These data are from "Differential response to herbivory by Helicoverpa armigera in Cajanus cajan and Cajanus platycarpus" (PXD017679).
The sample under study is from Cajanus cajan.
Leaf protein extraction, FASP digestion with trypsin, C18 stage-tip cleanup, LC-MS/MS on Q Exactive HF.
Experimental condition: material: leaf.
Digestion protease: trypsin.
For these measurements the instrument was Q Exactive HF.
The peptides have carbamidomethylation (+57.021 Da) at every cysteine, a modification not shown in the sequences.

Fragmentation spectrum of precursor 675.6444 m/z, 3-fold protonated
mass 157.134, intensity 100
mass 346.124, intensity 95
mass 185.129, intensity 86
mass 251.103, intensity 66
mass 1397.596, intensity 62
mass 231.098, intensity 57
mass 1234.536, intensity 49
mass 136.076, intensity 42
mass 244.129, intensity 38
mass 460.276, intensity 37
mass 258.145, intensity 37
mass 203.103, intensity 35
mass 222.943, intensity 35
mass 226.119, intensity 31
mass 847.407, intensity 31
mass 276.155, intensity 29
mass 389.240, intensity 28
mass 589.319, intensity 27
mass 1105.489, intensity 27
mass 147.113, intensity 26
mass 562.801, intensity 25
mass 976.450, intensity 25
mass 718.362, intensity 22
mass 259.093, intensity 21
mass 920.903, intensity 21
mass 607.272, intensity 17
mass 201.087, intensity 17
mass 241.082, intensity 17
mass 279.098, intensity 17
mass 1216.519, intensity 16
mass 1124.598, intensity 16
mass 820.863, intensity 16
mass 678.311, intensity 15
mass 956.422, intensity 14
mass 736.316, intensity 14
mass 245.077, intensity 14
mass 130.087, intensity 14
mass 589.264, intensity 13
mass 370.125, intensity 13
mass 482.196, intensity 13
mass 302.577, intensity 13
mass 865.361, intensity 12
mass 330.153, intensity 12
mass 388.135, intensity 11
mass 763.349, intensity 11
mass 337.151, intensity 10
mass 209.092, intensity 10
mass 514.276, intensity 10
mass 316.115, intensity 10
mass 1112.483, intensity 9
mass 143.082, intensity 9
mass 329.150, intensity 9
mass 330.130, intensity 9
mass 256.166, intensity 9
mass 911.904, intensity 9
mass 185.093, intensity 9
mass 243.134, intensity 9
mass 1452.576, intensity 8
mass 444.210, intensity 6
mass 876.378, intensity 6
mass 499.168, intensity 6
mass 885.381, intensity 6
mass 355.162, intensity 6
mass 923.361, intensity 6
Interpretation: unidentified
Measured neutral mass: 2023.911 Da